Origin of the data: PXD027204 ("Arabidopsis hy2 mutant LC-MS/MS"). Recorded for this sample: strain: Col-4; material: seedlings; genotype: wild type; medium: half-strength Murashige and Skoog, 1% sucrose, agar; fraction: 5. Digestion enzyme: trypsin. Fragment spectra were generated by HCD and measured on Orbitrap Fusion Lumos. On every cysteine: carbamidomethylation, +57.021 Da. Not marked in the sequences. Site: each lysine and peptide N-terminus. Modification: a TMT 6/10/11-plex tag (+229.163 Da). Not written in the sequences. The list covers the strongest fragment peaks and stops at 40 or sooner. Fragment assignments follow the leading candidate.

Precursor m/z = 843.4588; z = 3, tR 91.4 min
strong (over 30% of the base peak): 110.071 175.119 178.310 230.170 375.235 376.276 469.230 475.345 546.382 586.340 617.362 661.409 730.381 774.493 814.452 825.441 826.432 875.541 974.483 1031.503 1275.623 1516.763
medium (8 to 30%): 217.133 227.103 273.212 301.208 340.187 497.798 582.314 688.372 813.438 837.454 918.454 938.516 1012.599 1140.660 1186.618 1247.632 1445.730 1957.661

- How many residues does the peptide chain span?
  A total of 20 residues.

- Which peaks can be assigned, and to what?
  - y1 +K, 376.276
- y2 +V, 475.345
- y3 +A, 546.382
- y4 +D, 661.409
- y5 +I, 774.493
- y6 +T, 875.541
- y7 +H, 1012.599
- y9 +GA, 1140.660
- b1 +A, 301.208
- b4 +GLD, 586.340
- b6 +LD, 814.452
- b7 +C, 974.483
- b8 +G, 1031.503
- b10 +PF, 1275.623
- b12 +LG, 1445.730
- b13 +A, 1516.763
- y7-H2O²⁺, 497.798
- a1, 273.212
- a10, 1247.632
- precursor-H2O³⁺, 837.454
- immonium H, 110.071
- intact tag, 230.170

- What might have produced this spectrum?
  AGLDLDCGPFLGAHTIDAVK
Chance of being right: 0.99
Next best: nothing close

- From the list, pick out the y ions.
  y1, y2, y3, y4, y5, y6, y7 and y9.